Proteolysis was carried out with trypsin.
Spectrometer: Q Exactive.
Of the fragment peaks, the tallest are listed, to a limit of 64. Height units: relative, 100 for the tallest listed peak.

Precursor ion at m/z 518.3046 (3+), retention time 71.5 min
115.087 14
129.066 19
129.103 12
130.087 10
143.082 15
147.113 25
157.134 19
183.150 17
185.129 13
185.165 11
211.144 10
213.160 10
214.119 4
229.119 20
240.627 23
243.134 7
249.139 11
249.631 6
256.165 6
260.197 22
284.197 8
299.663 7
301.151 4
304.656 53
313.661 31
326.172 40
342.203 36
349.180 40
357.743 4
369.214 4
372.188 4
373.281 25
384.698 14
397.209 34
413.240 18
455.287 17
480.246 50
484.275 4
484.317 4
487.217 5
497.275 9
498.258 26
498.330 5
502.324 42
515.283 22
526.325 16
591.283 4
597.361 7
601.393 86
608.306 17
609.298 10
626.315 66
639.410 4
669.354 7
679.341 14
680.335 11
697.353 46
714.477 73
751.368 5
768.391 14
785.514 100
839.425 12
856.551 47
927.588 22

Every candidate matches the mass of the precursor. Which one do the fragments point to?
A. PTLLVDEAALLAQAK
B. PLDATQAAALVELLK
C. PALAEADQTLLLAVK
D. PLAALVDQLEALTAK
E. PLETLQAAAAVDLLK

Option B.

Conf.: 0.99
Fragment ions: {"115.087": "int(AA-CO)", "129.103": "y1-H2O", "130.087": "y1-NH3", "143.082": "int(AA)", "147.113": "y1", "157.134": "int(AL-CO)", "183.150": "a2", "185.129": "int(AL)", "185.165": "int(LV-CO)", "211.144": "b2", "213.160": "int(LV)", "214.119": "int(AAA)", "229.119": "int(LD)", "243.134": "int(EL)", "256.165": "int(AAL)", "260.197": "y2", "284.197": "int(ALV)", "301.151": "int(ATQ)", "326.172": "b3", "342.203": "int(LVE)", "357.743": "y6 2+", "369.214": "a4", "372.188": "int(ATQA)", "373.281": "y3", "397.209": "b4", "413.240": "int(ALVE)", "455.287": "int(LVEL)", "480.246": "b5-H2O", "484.317": "y4-H2O", "498.258": "b5", "502.324": "y4", "601.393": "y5", "608.306": "b6-H2O", "626.315": "b6", "669.354": "a7", "679.341": "b7-H2O", "680.335": "b7-H2O 13C", "697.353": "b7", "714.477": "y6", "751.368": "b8-NH3", "768.391": "b8", "785.514": "y7", "839.425": "b9", "856.551": "y8", "927.588": "y9"}